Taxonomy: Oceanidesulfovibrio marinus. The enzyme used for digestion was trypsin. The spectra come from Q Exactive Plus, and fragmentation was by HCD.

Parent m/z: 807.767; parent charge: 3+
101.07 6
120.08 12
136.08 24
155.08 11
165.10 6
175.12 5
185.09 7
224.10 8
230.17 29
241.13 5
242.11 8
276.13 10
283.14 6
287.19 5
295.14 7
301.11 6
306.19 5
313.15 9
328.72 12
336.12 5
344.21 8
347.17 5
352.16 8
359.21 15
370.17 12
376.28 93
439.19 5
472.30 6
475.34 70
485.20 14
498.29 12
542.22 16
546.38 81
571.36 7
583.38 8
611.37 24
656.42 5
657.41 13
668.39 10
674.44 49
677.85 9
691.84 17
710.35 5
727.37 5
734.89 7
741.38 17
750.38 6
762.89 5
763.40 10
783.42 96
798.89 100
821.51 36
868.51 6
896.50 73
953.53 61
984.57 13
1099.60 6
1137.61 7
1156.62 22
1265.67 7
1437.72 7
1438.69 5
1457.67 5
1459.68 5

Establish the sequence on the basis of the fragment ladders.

The precursor's neutral mass is 2420.279 Da, given m/z 807.767 and charge 3+.

y ions: C-terminus first, starting mass water plus a proton (19.018):
y1 376.28: +357.26 = K(+229.16)
y2 475.34: +99.06 = V
y3 546.38: +71.04 = A
y4 674.44: +128.06 = Q
y5 821.51: +147.07 = F
y6 984.57: +163.06 = Y
y7 1099.60: +115.03 = D
y8 1156.62: +57.02 = G
Beyond the last y ion, up to the whole peptide (MH+): 1264.67 = an unresolved gap

b series, read from the N-terminus, starting from a proton (1.007):
b1 287.19: +286.18 = G with the terminal +229.16
b2 344.21: +57.02 = G
b4 498.29: +154.08 = a gap that fits G + P (order open)
b5 611.37: +113.08 = L/I
b6 668.39: +57.02 = G
b7 783.42: +115.03 = D
b8 896.50: +113.08 = L/I
b9 953.53: +57.03 = G
b11 1137.61: +184.08 = a gap that fits P + S (order open)
b12 1265.67: +128.06 = Q
b14 1437.72: +172.05 = a gap that fits D + G (order open)

Combined: (tmt)-GG(154.08 Da)LGDLG(184.08 Da)QGDYFQAVK(tmt). These steps give only the mass of each gap. Read L as L or I.

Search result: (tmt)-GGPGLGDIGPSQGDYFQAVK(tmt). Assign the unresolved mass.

154.08: PG, 154.074 by calculation
184.08: PS, 184.085 by calculation
The peptide's calculated mass is 2420.274 Da.

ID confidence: confident, 99%
Marked peaks: 101.07 (immonium Q); 120.08 (immonium F); 136.08 (immonium Y); 155.08 (int. GP); 185.09 (int. PS); 224.10 (int. GPS-18); 230.17 (cleaved tag); 242.11 (int. GPS); 276.13 (int. FQ); 287.19 (b1); 295.14 (int. PSQ-18); 301.11 (int. QGD); 313.15 (int. PSQ); 336.12 (int. GDY); 344.21 (b2); 347.17 (int. FQA); 370.17 (int. GPSQ); 376.28 (y1); 475.34 (y2); 485.20 (int. PSQGD); 498.29 (b4); 546.38 (y3); 583.38 (a5); 611.37 (b5); 657.41 (y4-17); 668.39 (b6); 674.44 (y4); 677.85 (y10-17(2+)); 734.89 (y11(2+)); 763.40 (y12(2+)); 783.42 (b7); 821.51 (y5); 868.51 (a8); 896.50 (b8); 953.53 (b9); 984.57 (y6); 1099.60 (y7); 1137.61 (b11); 1156.62 (y8); 1265.67 (b12); 1437.72 (b14)